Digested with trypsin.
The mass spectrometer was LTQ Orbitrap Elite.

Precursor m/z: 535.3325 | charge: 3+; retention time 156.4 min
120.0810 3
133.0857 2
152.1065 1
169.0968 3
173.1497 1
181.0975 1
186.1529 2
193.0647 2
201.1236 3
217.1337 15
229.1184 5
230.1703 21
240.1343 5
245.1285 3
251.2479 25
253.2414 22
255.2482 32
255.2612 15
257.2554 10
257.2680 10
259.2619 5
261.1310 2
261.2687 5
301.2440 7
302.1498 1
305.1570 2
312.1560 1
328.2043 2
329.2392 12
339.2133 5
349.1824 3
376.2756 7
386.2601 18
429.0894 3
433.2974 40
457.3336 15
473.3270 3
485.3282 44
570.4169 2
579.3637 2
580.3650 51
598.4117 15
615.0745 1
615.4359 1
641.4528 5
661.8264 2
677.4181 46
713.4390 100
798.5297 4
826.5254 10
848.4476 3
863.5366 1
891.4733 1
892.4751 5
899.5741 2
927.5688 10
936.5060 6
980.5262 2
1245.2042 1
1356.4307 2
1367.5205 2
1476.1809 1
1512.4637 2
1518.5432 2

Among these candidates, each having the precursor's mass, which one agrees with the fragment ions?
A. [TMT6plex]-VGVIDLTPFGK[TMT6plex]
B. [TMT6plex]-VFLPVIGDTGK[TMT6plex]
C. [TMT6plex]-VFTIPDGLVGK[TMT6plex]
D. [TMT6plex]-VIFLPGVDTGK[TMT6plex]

Choice A, [TMT6plex]-VGVIDLTPFGK[TMT6plex]. Matched b and y ions: 12 for A, 3 for B, 3 for C and 3 for D.

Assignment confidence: almost certain, 99%
Explained peaks:
  376.2756 y1+
  433.2974 y2+
  580.3650 y3+
  677.4181 y4+
  339.2133 y4++
  329.2392 b1+
  386.2601 b2+
  485.3282 b3+
  598.4117 b4+
  713.4390 b5+
  826.5254 b6+
  927.5688 b7+
  301.2440 a1+
  457.3336 a3+
  570.4169 a4+
  798.5297 a6+
  899.5741 a7+
  201.1236 internal-ID-CO
  217.1337 internal-PF-CO
  229.1184 internal-ID
  245.1285 internal-PF
  302.1498 internal-PFG
  120.0810 immonium F
  230.1703 tag ion